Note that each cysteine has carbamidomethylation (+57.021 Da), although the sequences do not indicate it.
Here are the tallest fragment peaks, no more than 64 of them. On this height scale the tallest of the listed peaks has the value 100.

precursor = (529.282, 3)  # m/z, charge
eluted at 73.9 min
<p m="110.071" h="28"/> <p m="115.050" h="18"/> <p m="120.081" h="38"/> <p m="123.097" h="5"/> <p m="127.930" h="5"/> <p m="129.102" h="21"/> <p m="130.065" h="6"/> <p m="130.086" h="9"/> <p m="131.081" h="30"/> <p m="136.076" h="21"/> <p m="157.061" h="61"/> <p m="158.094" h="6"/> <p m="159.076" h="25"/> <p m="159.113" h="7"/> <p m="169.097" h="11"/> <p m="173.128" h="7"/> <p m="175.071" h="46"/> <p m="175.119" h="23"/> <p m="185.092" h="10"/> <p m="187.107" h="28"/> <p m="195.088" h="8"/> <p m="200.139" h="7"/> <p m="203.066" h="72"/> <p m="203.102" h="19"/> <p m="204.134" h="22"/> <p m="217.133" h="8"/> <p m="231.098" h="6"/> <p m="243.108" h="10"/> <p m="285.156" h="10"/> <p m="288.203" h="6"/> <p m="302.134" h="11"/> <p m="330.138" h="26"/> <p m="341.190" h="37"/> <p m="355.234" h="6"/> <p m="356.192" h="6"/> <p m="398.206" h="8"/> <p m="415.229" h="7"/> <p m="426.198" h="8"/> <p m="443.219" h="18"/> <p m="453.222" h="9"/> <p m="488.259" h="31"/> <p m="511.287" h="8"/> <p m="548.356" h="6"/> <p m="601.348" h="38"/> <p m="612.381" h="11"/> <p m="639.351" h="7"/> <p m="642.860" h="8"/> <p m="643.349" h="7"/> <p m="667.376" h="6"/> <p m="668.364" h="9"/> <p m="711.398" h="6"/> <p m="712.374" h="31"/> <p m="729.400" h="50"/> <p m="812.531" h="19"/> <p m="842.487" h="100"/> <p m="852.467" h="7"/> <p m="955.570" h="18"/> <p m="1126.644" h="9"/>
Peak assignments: 110.07 = Imm-H; 120.08 = Imm-F; 129.10 = y1-H2O; 130.09 = y1-NH3; 131.08 = int(SA-CO); 159.08 = int(SA); 175.07 = a2; 187.11 = y2-NH3; 195.09 = int(HG); 203.07 = b2; 204.13 = y2; 243.11 = int(AGN); 285.16 = int(GNI); 302.13 = b3; 330.14 = int(SAGN); 341.19 = y3; 355.23 = int(ILQ); 356.19 = int(AGNI); 488.26 = y4; 601.35 = y5; 642.86 = y12^2+; 712.37 = y6-NH3; 729.40 = y6; 842.49 = y7; 955.57 = y8; 1126.64 = y10
Sequence: SDVSAGNILQLFHGK
Probability: 0.99
Alternatives: none in contention
Monoisotopic mass: 1584.8260 Da | Intensity explained: 66% | Bond coverage: 10 of 14 | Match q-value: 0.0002 | Source protein: Heparin cofactor 2 (SERPIND1, P05546) | Location: 106-120 | Taxon: Homo sapiens | Residues the ladder does not order: S1-D2, S4-A5, G6-N7, G14-K15

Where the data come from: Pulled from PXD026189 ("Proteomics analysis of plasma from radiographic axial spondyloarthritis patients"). The sample comes from Homo sapiens. Recorded for this sample: material: depleted plasma; time: baseline; treatment: none (pre-treatment); clinical group: axial spondyloarthritis, non-responder. The protease used was trypsin. These spectra were measured on Q Exactive HF.